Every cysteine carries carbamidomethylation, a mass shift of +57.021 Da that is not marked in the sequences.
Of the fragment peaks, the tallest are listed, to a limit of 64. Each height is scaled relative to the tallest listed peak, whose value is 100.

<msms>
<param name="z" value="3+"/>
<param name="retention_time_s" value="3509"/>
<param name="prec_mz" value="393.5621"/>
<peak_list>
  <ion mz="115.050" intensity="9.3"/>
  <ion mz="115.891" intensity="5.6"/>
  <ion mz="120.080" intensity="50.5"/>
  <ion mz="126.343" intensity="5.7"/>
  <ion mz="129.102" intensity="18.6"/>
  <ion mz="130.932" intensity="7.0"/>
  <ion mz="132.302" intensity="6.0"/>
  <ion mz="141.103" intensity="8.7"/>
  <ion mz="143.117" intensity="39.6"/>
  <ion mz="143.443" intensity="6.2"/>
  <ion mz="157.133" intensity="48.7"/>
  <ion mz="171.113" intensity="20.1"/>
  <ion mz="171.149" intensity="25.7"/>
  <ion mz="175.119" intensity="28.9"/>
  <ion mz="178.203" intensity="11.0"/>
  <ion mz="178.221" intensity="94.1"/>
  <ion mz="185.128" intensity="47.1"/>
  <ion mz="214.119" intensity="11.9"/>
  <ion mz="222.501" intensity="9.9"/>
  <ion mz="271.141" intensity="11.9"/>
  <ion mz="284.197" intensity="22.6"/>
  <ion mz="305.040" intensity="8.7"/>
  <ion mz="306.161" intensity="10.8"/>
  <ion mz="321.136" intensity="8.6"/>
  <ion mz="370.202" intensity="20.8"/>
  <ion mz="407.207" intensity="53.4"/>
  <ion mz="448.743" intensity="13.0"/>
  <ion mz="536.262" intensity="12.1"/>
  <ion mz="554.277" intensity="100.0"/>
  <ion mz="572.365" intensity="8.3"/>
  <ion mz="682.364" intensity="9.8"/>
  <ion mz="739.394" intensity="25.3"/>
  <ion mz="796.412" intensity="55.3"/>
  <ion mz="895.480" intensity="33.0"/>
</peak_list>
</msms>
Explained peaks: y1 +R = 175.119; y2 +M = 306.161; y3 +T = 407.207; y4 +F = 554.277; y5 +K[GG] = 796.412; y6 +V = 895.480; b2 +LA = 185.128; b3 +V = 284.197; y4-H2O = 536.262; a2 = 157.133; internal-AV-CO = 143.117; internal-AV = 171.113; F immonium = 120.080
Possible sequences:
#1 LAVVK[GG]FTMR (0.99)
Mods: a diglycine remnant of ubiquitin on K5
Formula: C53H91N15O13S
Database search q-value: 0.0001
From protein: Thioredoxin-like protein 1 (TXNL1, O43396)
Position in protein: 24-32
Taxon: Homo sapiens
Measured neutral mass: 1177.664 Da

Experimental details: The sample analysed here came from Homo sapiens. Conditions of this sample: strain: HEK293T; material: cells; genotype: mysterin RING finger and ATPase mutant (H4014N/K2426A/K2775A) overexpression; extract: K-ε-GG ubiquitin remnant peptide enrichment. The proteins underwent trypsin digestion. The peptide ions were fragmented by HCD; the mass spectrometer was Orbitrap Fusion Lumos.